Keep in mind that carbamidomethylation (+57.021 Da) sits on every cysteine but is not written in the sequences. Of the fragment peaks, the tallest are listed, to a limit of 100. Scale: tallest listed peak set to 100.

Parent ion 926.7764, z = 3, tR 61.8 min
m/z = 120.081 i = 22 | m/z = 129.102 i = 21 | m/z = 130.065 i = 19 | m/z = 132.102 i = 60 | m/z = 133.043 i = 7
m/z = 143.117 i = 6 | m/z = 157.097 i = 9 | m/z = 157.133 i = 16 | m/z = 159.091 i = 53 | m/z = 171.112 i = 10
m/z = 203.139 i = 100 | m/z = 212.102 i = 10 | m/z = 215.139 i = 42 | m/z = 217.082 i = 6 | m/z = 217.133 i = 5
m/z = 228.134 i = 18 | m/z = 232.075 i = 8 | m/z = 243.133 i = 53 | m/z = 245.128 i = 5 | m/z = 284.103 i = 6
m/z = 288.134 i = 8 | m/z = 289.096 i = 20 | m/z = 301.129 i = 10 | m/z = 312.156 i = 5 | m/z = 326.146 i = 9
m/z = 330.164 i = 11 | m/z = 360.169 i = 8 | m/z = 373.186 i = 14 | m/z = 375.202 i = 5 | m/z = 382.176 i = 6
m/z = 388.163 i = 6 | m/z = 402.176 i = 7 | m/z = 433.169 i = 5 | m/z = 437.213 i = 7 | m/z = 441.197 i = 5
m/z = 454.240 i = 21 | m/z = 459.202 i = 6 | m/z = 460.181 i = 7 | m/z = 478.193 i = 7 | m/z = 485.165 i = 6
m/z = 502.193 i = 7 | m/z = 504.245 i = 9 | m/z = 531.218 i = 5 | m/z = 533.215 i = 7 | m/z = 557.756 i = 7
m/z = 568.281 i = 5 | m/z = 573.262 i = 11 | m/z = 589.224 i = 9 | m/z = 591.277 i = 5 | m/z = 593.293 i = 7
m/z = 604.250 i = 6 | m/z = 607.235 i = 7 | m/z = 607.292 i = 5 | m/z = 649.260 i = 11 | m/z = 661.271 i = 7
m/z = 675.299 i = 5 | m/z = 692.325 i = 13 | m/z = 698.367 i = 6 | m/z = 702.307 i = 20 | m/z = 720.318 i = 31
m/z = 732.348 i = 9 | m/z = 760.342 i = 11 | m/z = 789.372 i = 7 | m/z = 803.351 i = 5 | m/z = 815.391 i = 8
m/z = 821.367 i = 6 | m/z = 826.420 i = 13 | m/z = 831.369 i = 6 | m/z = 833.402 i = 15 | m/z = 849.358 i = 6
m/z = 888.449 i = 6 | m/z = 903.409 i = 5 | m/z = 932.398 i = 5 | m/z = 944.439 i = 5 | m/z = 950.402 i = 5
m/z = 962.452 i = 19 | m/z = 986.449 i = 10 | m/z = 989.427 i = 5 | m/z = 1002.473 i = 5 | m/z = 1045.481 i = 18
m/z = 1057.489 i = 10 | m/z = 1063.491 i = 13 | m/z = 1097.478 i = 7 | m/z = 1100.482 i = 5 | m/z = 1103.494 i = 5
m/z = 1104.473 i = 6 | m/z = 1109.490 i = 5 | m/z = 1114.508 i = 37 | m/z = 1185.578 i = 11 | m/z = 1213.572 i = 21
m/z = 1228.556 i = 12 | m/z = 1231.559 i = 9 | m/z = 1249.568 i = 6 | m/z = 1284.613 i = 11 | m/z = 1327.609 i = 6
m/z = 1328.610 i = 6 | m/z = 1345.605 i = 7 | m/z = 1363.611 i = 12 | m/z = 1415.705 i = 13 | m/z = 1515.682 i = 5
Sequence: IESEGGFIETWNPNNKPFQCAGVAL
Est. probability: 99%
Close rivals: none
Mods: only the fixed ones; Molecular formula: C124H184N32O39S; Mass error: -1.6 ppm; Bond coverage: 11 of 24; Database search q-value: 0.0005; Observed mass: 2777.307 Da; Stretches of unproven order: I1-E2, G5-F7, P13-V23
Assignments:
132.102: y1
203.139: y2
1415.705: y13
243.133: b2
330.164: b3
459.202: b4
720.318: b7
833.402: b8
962.452: b9
1063.491: b10
1249.568: b11
1363.611: b12
312.156: b3-H2O
441.197: b4-H2O
702.307: b7-H2O
815.391: b8-H2O
944.439: b9-H2O
1045.481: b10-H2O
1231.559: b11-H2O
1345.605: b12-H2O
215.139: a2
692.325: a7
129.102: internal-GV-CO
143.117: internal-VA-CO
157.097: internal-GV
171.112: internal-VA
212.102: internal-NP
217.082: internal-ES
217.133: internal-PF-CO
228.134: internal-AGV
232.075: internal-CA
245.128: internal-PF
288.134: internal-TW
289.096: internal-QC
301.129: internal-WN
326.146: internal-NPN
373.186: internal-PFQ
375.202: internal-GGFI
388.163: internal-CAGV
402.176: internal-TWN
454.240: internal-PNNK
531.218: internal-ETWN
533.215: internal-PFQC
604.250: internal-PFQCA
661.271: internal-PFQCAG
120.081: imm. F
133.043: imm. C(cam)
159.091: imm. W

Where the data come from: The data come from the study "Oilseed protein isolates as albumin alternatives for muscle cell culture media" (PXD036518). Sample details: organism: Glycine max; material: soybean protein isolate; extract: alkaline extraction, acid precipitation, soluble at pH 7.2, ultrafiltration 3 kDa. Proteins were subjected to digestion with trypsin. Note that the data were acquired on Orbitrap Exploris 480 with HCD fragmentation.